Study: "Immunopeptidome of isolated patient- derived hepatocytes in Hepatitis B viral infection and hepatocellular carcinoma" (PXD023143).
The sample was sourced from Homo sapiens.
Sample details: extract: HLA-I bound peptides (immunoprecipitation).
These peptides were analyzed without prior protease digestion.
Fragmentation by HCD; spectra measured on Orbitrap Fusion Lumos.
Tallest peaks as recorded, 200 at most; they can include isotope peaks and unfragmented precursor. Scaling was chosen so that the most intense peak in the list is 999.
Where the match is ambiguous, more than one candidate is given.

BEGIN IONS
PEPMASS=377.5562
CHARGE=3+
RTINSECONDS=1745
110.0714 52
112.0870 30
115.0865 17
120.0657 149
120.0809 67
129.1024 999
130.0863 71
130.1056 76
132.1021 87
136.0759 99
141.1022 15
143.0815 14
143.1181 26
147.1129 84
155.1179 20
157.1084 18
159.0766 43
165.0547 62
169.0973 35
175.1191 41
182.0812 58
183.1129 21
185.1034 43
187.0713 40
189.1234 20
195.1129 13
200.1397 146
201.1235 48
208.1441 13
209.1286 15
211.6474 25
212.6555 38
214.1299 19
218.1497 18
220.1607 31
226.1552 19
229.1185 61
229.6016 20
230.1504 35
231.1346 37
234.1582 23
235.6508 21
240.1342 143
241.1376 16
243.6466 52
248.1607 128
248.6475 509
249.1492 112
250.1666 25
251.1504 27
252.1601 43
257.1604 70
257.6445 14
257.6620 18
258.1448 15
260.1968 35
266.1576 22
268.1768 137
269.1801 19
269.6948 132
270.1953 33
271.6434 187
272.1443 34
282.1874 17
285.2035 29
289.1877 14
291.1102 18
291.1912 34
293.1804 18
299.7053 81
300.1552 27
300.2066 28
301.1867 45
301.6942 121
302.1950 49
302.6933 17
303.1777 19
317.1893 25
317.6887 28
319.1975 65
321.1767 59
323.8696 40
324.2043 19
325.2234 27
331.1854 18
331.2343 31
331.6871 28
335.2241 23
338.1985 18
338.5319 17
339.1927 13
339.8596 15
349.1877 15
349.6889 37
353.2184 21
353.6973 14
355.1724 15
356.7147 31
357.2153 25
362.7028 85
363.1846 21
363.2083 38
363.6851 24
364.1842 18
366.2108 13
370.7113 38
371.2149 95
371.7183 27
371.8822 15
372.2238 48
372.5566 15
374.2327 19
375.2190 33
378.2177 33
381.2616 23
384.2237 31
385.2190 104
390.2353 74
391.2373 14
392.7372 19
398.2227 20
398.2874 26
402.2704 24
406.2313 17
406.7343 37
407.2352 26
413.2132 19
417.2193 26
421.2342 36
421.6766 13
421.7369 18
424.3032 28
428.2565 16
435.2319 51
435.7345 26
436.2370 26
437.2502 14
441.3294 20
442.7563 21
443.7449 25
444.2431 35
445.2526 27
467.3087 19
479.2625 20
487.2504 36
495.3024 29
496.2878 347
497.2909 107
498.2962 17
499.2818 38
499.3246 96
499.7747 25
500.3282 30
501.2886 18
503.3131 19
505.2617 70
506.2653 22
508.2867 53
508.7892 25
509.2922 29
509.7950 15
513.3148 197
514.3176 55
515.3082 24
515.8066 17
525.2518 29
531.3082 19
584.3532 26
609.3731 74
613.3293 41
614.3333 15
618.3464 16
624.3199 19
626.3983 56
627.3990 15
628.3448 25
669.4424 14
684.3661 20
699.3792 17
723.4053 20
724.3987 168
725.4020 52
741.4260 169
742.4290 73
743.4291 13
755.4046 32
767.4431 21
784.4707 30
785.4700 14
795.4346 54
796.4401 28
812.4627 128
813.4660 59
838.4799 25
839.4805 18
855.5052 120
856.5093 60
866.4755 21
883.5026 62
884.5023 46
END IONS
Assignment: KRLDLDAAKT
Probability correct: 0.99
Theoretical neutral mass: 1129.6455 Da
Precursor error: +1.1 ppm
Matched intensity: 42%
Bonds covered: 8 of 9
Source protein: Endophilin-B1 (SH3GLB1, Q9Y371)
Precursor neutral mass: 1129.647 Da
Residues the ladder does not order: K1-R2
Ion assignments: 248.6475 is b4-NH3^2+ | 496.2878 is b4-NH3 | 513.3148 is b4 | 741.4260 is b6 | 724.3987 is b6-NH3 | 120.0657 is y1 | 268.1768 is b2-NH3 | 812.4627 is b7 | 248.1607 is y2 | 855.5052 is a8 | 249.1492 is b4-NH3^2+ M+1 | 497.2909 is b4-NH3 M+1 | 385.2190 is internal-RLD | 371.2149 is b6^2+ | 362.7028 is b6-NH3^2+ | 390.2353 is y4 | 609.3731 is b5-NH3 | 742.4290 is b6 M+1 | 257.1604 is b4^2+ | 505.2617 is y5 | 319.1975 is y3 | 883.5026 is b8 | 856.5093 is a8 M+1 | 813.4660 is b7 M+1 | 626.3983 is b5 | 514.3176 is b4 M+1 | 795.4346 is b7-NH3 | 725.4020 is b6-NH3 M+1 | 372.2238 is y4-H2O | 884.5023 is b8 M+1 | 301.1867 is y3-H2O | 363.2083 is b6-NH3^2+ M+1 | 406.7343 is b7^2+ | 231.1346 is y2-NH3 | 487.2504 is y5-H2O | 230.1504 is y2-H2O | 112.0870 is Imm-R-NH3 | 784.4707 is a7 | 285.2035 is b2 | 495.3024 is b4-H2O | 796.4401 is b7-NH3 M+1 | 300.1552 is internal-LDA | 371.7183 is b6^2+ M+1 | 407.2352 is b7^2+ M+1 | 398.2874 is b3 | 381.2616 is b3-NH3 | 506.2653 is y5 M+1 | 866.4755 is b8-NH3 | 398.2227 is b7-NH3^2+ | 269.1801 is b2-NH3 M+1 | 257.6620 is b4^2+ M+1 | 498.2962 is b4-NH3 M+2 | 618.3464 is y6 | 627.3990 is b5 M+1 | 371.8822 is precursor-NH3^3+ | 785.4700 is a7 M+1 | 391.2373 is y4 M+1 | 743.4291 is b6 M+2